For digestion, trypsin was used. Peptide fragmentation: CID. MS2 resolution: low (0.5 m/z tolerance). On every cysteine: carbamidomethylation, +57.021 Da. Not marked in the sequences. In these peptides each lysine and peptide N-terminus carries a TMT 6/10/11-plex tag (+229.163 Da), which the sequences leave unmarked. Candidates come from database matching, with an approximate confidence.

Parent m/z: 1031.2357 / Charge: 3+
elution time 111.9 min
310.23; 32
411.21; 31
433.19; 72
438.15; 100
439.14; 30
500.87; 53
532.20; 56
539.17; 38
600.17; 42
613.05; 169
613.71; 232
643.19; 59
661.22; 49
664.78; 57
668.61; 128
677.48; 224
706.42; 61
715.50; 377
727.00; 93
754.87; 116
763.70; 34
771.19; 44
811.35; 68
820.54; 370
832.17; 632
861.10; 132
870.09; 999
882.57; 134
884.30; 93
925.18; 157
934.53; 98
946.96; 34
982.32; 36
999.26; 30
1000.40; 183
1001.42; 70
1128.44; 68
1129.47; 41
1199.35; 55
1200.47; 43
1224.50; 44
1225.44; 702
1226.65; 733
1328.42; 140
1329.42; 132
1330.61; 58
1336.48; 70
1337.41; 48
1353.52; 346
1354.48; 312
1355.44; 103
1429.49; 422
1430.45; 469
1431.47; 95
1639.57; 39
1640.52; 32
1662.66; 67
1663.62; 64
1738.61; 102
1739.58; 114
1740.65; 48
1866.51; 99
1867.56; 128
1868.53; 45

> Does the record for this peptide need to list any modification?
Nope.

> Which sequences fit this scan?
GSGLVGALDEAETPLVQPQPELEVGK
Est. probability: 0.99

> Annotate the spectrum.
y2 = 433.19, y3 = 532.20, b11++ = 600.17, y9++ = 613.71, y4 = 661.22, y10++ = 677.48, b13++ = 715.50, y11++ = 727.00, b14-H2O++ = 754.87, b14++ = 763.70, b7 = 771.19, b15-H2O++ = 811.35, b15++ = 820.54, y13++ = 832.17, b16++ = 870.09, y14++ = 882.57, b8 = 884.30, b17-H2O++ or b17-NH3++ = 925.18, y15++ = 946.96, b9 = 999.26, y7 = 1000.40, y7 M+1 = 1001.42, b11 = 1199.35, b11 M+1 = 1200.47, y9 = 1225.44, b12 = 1328.42, b12 M+1 = 1329.42, y10-NH3 = 1336.48, y10-NH3 M+1 = 1337.41, y10 = 1353.52, y10 M+1 = 1354.48, b13 = 1429.49, b13 M+1 = 1430.45, b15 = 1639.57, b15 M+1 = 1640.52, y13 = 1662.66, y13 M+1 = 1663.62, b16 = 1738.61, b16 M+1 = 1739.58